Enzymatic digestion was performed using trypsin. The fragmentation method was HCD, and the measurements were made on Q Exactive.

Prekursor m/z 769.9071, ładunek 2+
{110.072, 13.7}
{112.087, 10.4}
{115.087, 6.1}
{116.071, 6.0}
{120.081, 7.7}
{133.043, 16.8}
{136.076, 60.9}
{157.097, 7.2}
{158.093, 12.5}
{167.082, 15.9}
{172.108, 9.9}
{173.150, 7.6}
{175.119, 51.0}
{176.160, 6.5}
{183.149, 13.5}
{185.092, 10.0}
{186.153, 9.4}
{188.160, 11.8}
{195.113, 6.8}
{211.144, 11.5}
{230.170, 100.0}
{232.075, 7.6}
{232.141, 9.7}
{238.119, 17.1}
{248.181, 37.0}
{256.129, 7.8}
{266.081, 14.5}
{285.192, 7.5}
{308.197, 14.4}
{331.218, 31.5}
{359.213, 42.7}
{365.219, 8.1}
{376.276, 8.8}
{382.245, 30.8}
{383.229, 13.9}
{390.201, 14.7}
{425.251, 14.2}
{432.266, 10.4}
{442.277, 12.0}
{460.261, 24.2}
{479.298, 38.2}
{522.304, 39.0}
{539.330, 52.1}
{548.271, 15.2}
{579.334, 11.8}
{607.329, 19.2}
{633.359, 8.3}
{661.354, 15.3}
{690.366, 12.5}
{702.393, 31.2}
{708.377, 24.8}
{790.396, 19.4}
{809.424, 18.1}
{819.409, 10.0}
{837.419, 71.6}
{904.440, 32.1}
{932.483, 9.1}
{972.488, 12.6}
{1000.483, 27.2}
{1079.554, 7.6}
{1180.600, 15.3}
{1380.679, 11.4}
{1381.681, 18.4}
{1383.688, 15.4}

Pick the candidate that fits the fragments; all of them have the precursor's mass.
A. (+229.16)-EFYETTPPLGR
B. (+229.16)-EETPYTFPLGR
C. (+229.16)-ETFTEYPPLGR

C; (+229.16)-ETFTEYPPLGR. b and y ions matched to peaks: 7 for A, 5 for B and 14 for C.

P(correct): 99%
Labelled peaks: 112.09 imm(R-17) | 120.08 imm(F) | 136.08 imm(Y) | 158.09 y1-17 | 175.12 y1 | 183.15 PL-28 internal | 195.11 PP internal | 211.14 PL internal | 230.17 intact tag | 232.14 y2 | 308.20 PPL internal | 331.22 a1 | 359.21 b1 | 365.22 PPLG internal | 425.25 y4-17 | 432.27 a2 | 442.28 y4 | 460.26 b2 | 522.30 y5-17 | 539.33 y5 | 579.33 a3 | 607.33 b3 | 690.37 b4-18 | 702.39 y6 | 708.38 b4 | 809.42 a5 | 819.41 b5-18 | 837.42 b5 | 932.48 y8 | 972.49 a6 | 1000.48 b6 | 1079.55 y9 | 1180.60 y10